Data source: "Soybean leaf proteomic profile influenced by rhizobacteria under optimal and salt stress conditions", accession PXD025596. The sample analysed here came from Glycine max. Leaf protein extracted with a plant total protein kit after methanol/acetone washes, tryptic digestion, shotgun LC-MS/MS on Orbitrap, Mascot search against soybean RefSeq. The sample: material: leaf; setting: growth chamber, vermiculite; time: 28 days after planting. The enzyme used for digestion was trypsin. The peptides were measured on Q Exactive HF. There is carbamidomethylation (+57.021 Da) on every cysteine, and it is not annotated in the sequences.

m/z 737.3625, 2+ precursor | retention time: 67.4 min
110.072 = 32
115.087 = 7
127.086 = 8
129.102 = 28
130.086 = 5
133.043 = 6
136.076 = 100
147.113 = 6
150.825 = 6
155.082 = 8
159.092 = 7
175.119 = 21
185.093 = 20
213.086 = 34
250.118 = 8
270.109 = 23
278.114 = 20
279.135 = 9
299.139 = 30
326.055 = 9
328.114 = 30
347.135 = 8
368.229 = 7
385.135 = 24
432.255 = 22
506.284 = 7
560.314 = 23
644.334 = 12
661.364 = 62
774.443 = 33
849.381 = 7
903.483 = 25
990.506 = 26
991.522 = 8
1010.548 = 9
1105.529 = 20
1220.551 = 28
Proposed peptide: VGPDDSEITQSVAR
Chance of being right: 99%
Modifications: none | Chemical formula: C60H100N18O25 | Calculated mass: 1472.7107 Da | Share of listed intensity explained: 61% | Backbone bonds with an ion: 9 of 13 | Residues whose order the peaks leave open: V1-P3, S11-A13
Peak annotations:
y6+: 661.364
PD internal: 213.086
y7+: 774.443
PDD internal: 328.114
a2+: 129.102
y11+: 1220.551
y9+: 990.506
y8+: 903.483
GPDD internal: 385.135
GPD internal: 270.109
y5+: 560.314
y4+: 432.255
y1+: 175.119
y10+: 1105.529
PD-CO internal: 185.093
y6-NH3+: 644.334
GP internal: 155.082
GP-CO internal: 127.086